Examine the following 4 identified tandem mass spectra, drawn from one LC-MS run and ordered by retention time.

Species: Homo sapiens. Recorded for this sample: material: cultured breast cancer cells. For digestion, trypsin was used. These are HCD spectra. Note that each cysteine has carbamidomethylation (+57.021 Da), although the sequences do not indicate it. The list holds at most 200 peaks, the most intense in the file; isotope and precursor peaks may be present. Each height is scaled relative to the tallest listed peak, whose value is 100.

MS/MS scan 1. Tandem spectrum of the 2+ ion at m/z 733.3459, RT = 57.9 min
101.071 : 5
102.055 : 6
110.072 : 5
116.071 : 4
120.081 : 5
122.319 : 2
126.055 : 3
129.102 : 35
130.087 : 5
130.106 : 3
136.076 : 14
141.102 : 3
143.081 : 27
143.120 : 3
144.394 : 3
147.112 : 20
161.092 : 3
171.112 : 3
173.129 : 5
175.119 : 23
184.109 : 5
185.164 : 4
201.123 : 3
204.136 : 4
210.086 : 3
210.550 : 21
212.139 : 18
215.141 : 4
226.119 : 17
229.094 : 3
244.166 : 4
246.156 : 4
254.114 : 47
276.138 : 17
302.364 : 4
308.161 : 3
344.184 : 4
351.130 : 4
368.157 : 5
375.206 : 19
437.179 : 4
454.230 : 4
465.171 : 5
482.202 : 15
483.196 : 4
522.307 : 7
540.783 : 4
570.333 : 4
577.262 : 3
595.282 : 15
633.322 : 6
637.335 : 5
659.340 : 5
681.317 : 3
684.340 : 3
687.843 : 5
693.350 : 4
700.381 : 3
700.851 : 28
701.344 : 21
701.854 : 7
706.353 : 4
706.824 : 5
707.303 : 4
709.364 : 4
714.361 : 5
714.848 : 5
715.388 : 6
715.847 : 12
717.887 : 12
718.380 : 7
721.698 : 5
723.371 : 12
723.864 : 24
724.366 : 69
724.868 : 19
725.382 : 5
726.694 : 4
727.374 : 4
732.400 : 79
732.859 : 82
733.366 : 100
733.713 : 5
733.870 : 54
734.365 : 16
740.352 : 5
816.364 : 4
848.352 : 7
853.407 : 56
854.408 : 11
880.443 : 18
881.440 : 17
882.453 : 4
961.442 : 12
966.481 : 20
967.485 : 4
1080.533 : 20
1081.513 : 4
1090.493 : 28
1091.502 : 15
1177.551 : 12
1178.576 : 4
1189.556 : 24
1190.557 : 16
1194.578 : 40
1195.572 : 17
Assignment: (ac)-TQNNLESDYLAR
Confidence: 99%
Next best: none
Modified residues: acetylation on the N-terminus
Residues whose order the peaks leave open: T1-Q2, Y9-L10
Explained peaks:
* 101.07 = Imm-Q
* 102.06 = Imm-E
* 116.07 = a1
* 136.08 = Imm-Y
* 175.12 = y1
* 246.16 = y2
* 254.11 = b2-H2O
* 368.16 = b3-H2O
* 482.20 = b4-H2O
* 522.31 = y4
* 595.28 = b5-H2O
* 637.34 = y5
* 706.35 = y6-H2O
* 724.37 = y6
* 853.41 = y7
* 854.41 = y7 isotope
* 966.48 = y8
* 967.49 = y8 isotope
* 1080.53 = y9
* 1177.55 = y10-NH3
* 1194.58 = y10
* 1195.57 = y10 isotope

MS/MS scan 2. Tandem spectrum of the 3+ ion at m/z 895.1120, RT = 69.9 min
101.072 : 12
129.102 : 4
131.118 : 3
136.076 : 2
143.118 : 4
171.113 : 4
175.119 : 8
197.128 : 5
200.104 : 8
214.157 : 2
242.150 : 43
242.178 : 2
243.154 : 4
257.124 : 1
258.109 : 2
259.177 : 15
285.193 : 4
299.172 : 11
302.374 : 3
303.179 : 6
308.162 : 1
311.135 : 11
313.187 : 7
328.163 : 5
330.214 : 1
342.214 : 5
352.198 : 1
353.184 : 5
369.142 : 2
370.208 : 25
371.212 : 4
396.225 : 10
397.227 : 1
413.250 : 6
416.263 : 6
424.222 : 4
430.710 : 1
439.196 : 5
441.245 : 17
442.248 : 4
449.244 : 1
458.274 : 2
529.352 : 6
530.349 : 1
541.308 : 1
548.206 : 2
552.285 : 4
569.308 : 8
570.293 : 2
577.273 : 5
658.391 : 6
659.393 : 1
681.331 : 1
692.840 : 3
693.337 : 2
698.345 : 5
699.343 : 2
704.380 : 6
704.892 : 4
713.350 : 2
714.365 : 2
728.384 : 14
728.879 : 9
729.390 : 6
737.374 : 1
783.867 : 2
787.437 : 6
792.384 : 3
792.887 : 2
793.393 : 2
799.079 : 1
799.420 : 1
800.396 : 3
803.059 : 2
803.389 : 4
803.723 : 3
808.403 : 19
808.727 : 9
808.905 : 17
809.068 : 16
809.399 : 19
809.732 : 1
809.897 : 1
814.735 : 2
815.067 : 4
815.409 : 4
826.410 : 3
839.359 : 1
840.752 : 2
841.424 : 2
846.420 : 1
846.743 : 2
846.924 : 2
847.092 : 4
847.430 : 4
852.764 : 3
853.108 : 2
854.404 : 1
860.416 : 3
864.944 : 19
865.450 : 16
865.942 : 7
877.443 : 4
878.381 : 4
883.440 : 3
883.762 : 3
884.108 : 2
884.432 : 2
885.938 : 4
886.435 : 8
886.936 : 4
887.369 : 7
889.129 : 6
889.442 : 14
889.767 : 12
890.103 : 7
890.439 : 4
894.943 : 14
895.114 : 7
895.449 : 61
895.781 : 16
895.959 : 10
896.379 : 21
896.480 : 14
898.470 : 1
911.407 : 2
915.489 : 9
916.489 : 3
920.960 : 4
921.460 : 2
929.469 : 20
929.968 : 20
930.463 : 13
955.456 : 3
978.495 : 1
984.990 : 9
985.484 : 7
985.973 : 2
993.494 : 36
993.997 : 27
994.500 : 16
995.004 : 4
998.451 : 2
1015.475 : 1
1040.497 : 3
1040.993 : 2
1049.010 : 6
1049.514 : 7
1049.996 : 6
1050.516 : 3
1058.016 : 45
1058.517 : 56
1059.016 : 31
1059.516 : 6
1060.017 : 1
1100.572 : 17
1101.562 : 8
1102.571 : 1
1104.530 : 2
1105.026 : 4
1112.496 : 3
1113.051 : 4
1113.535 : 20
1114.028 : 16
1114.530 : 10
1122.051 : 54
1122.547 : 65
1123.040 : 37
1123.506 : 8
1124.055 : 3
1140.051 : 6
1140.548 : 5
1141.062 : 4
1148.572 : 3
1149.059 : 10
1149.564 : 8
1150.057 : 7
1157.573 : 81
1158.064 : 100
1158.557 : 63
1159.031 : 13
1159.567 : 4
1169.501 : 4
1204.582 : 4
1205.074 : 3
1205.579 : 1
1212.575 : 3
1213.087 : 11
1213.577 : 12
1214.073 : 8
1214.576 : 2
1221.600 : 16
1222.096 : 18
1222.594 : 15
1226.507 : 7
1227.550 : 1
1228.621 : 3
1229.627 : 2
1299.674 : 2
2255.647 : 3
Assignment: AGLQAQEQELCRAQGQQEELLQR
Confidence: 99%
Next best: none
Modified residues: only the fixed ones
Residues whose order the peaks leave open: A1-L3, G15-Q16
Explained peaks:
* 101.07 = a2
* 143.12 = internal-GL-CO
* 171.11 = internal-GL
* 175.12 = y1
* 200.10 = internal-QA
* 214.16 = a3
* 242.15 = b3
* 243.15 = b3 isotope
* 257.12 = internal-QQ
* 258.11 = internal-QE
* 299.17 = internal-GLQ
* 303.18 = y2
* 313.19 = internal-LQA
* 328.16 = internal-QAQ
* 342.21 = a4
* 352.20 = b4-H2O
* 353.18 = b4-NH3
* 370.21 = b4
* 371.21 = b4 isotope
* 413.25 = a5
* 416.26 = y3
* 424.22 = b5-NH3
* 441.25 = b5
* 442.25 = b5 isotope
* 449.24 = y7-H2O^2+
* 529.35 = y4
* 541.31 = a6
* 552.29 = b6-NH3
* 569.31 = b6
* 658.39 = y5
* 659.39 = y5 isotope
* 681.33 = b7-NH3
* 692.84 = b12^2+
* 693.34 = b12^2+ isotope
* 698.35 = b7
* 699.34 = b7 isotope
* 728.38 = y12^2+
* 728.88 = y12^2+ isotope
* 783.87 = b14-NH3^2+
* 787.44 = y6
* 792.38 = b14^2+
* 792.89 = b14^2+ isotope
* 793.39 = b14^2+ 2nd isotope
* 808.40 = y13^2+
* 808.91 = y13^2+ isotope
* 814.74 = y20^3+
* 815.07 = y20^3+ isotope
* 815.41 = y20^3+ 2nd isotope
* 826.41 = b8
* 864.94 = y14^2+
* 865.45 = y14^2+ isotope
* 889.44 = precursor-NH3^3+
* 895.11 = precursor^3+
* 898.47 = y7-NH3
* 915.49 = y7
* 916.49 = y7 isotope
* 920.96 = y15-NH3^2+
* 921.46 = y15-NH3^2+ isotope
* 929.47 = y15^2+
* 929.97 = y15^2+ isotope
* 930.46 = y15^2+ 2nd isotope
* 955.46 = b9
* 984.99 = y16-NH3^2+
* 985.48 = y16-NH3^2+ isotope
* 993.49 = y16^2+
* 994.00 = y16^2+ isotope
* 994.50 = y16^2+ 2nd isotope
* 995.00 = y16^2+ 3rd isotope
* 1049.01 = y17-H2O^2+
* 1049.51 = y17-H2O^2+ isotope
* 1058.02 = y17^2+
* 1058.52 = y17^2+ isotope
* 1059.02 = y17^2+ 2nd isotope
* 1059.52 = y17^2+ 3rd isotope
* 1100.57 = y9
* 1113.05 = y18-H2O^2+
* 1113.54 = y18-NH3^2+
* 1114.03 = y18-NH3^2+ isotope
* 1114.53 = y18-NH3^2+ 2nd isotope
* 1122.05 = y18^2+
* 1122.55 = y18^2+ isotope
* 1123.04 = y18^2+ 2nd isotope
* 1148.57 = y19-H2O^2+
* 1149.06 = y19-NH3^2+
* 1149.56 = y19-NH3^2+ isotope
* 1150.06 = y19-NH3^2+ 2nd isotope
* 1157.57 = y19^2+
* 1212.58 = y20-H2O^2+
* 1213.09 = y20-NH3^2+
* 1221.60 = y20^2+
* 1222.10 = y20^2+ isotope
* 1222.59 = y20^2+ 2nd isotope
* 1228.62 = y10
* 1229.63 = y10 isotope
* 1299.67 = y11

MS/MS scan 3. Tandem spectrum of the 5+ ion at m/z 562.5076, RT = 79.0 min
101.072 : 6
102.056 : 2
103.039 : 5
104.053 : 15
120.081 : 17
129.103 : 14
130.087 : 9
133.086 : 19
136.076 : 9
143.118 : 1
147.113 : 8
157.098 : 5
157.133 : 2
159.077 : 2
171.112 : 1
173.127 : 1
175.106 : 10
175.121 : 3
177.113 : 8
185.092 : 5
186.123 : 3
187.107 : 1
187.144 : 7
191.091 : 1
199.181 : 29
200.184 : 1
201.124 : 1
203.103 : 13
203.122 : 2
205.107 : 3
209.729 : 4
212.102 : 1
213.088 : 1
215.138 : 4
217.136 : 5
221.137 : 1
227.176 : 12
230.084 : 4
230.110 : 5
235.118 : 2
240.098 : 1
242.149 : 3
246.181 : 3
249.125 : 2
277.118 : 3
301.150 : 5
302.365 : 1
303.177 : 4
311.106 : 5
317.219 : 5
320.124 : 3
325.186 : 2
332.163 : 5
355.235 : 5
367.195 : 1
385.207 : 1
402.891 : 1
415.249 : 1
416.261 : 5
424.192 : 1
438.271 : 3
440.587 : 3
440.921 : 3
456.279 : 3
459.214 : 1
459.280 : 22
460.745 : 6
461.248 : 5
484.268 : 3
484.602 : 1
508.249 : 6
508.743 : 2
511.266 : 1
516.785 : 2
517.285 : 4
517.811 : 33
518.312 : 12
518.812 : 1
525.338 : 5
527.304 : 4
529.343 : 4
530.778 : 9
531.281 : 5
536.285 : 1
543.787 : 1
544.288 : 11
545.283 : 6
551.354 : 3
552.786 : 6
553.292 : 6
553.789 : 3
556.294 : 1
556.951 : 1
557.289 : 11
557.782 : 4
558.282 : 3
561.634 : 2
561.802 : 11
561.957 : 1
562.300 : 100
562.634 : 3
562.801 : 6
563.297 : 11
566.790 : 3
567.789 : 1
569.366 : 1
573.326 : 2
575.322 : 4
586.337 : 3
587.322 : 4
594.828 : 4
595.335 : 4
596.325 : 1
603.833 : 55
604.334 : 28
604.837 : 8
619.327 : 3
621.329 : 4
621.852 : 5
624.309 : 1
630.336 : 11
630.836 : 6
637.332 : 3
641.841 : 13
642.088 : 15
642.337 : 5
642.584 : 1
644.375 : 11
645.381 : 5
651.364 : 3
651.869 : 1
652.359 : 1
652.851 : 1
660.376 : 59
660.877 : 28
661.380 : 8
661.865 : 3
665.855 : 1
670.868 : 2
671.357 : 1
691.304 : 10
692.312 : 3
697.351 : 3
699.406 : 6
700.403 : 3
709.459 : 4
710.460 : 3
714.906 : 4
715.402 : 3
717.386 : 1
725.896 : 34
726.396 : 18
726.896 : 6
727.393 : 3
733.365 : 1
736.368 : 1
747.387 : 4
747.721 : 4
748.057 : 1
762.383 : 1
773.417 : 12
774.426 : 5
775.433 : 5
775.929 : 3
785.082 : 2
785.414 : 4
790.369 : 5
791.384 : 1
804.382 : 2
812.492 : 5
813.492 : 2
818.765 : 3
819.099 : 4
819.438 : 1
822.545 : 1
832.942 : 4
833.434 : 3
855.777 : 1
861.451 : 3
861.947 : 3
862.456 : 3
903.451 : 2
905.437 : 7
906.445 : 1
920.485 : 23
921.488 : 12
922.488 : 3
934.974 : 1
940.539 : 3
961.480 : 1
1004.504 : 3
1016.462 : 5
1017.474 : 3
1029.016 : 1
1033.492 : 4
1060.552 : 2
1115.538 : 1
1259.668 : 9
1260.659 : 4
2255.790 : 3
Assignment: LLQTIGKGEFGDVMLGDYRGNKVAVK
Confidence: 99%
Next best: none
Modified residues: none
Residues whose order the peaks leave open: G6-E9, Y18-V23
Explained peaks:
* 101.07 = Imm-Q
* 102.06 = Imm-E
* 104.05 = Imm-M
* 120.08 = Imm-F
* 129.10 = y1-H2O
* 130.09 = y1-NH3
* 136.08 = Imm-Y
* 143.12 = internal-IG-CO
* 147.11 = y1
* 171.11 = internal-IG
* 186.12 = internal-GK
* 187.14 = internal-TI-CO
* 199.18 = a2
* 200.18 = a2 isotope
* 215.14 = internal-TI
* 227.18 = b2
* 242.15 = internal-LQ
* 246.18 = y2
* 249.13 = internal-EF-CO
* 277.12 = internal-EF
* 317.22 = y3
* 320.12 = internal-FGD
* 355.24 = b3
* 402.89 = y11^3+
* 438.27 = b4-H2O
* 440.59 = y12^3+
* 440.92 = y12^3+ isotope
* 456.28 = b4
* 484.27 = y13^3+
* 484.60 = y13^3+ isotope
* 517.29 = y14^3+
* 517.81 = y9^2+
* 518.31 = y9^2+ isotope
* 518.81 = y9^2+ 2nd isotope
* 551.35 = b5-H2O
* 569.37 = b5
* 575.32 = y10^2+
* 594.83 = y11-H2O^2+
* 595.34 = y11-H2O^2+ isotope
* 603.83 = y11^2+
* 604.33 = y11^2+ isotope
* 604.84 = y11^2+ 2nd isotope
* 621.33 = b12-H2O^2+
* 630.34 = b12^2+
* 630.84 = b12^2+ isotope
* 651.36 = y12-H2O^2+
* 651.87 = y12-H2O^2+ isotope
* 660.38 = y12^2+
* 660.88 = y12^2+ isotope
* 661.38 = y12^2+ 2nd isotope
* 670.87 = b13-H2O^2+
* 671.36 = b13-NH3^2+
* 717.39 = y13-NH3^2+
* 725.90 = y13^2+
* 726.40 = y13^2+ isotope
* 726.90 = y13^2+ 2nd isotope
* 727.39 = y13^2+ 3rd isotope
* 747.39 = y21^3+
* 747.72 = y21^3+ isotope
* 748.06 = y21^3+ 2nd isotope
* 775.43 = y14^2+
* 775.93 = y14^2+ isotope
* 785.08 = y22^3+
* 785.41 = y22^3+ isotope
* 818.77 = y23^3+
* 819.10 = y23^3+ isotope
* 819.44 = y23^3+ 2nd isotope
* 832.94 = y15^2+
* 861.45 = y16^2+
* 861.95 = y16^2+ isotope
* 862.46 = y16^2+ 2nd isotope
* 940.54 = b9
* 1259.67 = b12

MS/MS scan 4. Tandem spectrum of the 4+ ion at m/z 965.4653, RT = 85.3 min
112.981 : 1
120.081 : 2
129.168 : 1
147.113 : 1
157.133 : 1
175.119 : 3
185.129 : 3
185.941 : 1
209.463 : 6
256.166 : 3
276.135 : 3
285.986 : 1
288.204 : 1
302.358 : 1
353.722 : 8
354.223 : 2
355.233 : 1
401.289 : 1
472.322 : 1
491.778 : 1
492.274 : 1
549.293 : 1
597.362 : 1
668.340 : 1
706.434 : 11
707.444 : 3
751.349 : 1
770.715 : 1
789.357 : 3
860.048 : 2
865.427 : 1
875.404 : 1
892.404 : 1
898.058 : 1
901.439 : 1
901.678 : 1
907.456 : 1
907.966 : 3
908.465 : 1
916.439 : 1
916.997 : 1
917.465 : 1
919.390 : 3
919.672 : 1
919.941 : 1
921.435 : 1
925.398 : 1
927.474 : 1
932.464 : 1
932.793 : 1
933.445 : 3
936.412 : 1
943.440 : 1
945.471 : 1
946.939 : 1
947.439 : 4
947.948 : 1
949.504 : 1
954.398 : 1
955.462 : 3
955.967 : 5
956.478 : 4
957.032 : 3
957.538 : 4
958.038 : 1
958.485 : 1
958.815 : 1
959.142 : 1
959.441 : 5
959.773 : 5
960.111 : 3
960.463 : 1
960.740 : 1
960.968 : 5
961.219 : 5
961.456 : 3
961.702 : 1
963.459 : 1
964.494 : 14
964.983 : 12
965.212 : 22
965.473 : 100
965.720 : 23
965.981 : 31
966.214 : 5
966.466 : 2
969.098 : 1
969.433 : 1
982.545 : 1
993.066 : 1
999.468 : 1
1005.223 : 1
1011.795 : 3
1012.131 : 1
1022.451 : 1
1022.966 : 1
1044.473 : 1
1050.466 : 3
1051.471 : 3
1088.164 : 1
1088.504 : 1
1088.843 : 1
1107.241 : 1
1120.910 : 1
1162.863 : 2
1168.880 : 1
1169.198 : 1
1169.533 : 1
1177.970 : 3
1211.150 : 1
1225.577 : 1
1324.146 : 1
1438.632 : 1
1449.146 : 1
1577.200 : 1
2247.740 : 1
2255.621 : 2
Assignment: ALAVELLDKVNNPDNHAHYTEADDDDFEPHAIIR at M+1
Confidence: 85%
Next best: none
Modified residues: none
Residues whose order the peaks leave open: A1-L2, E5-L6, L7-D8, V10-N11, P13-D14, H16-A17, H18-D25, F27-E28, P29-H30
Explained peaks:
* 120.08 = Imm-F
* 157.13 = a2
* 175.12 = y1
* 185.13 = b2
* 256.17 = b3
* 288.20 = y2
* 353.72 = y6^2+
* 354.22 = y6^2+ isotope
* 355.23 = b4
* 401.29 = y3
* 472.32 = y4
* 491.78 = y8^2+
* 549.29 = y9^2+
* 597.36 = b6
* 706.43 = y6
* 707.44 = y6 isotope
* 751.35 = y19^3+
* 789.36 = y20^3+
* 860.05 = y22^3+
* 898.06 = y23^3+
* 907.97 = b17^2+
* 908.47 = b17^2+ isotope
* 959.44 = b26^3+
* 959.77 = b26^3+ isotope
* 960.11 = b26^3+ 2nd isotope
* 960.97 = precursor-NH3^4+
* 961.22 = precursor-NH3^4+ isotope
* 965.21 = precursor^4+
* 969.10 = y25^3+
* 969.43 = y25^3+ isotope
* 982.55 = y8
* 1011.80 = y26^3+
* 1012.13 = y26^3+ isotope
* 1022.45 = y17^2+
* 1438.63 = b26^2+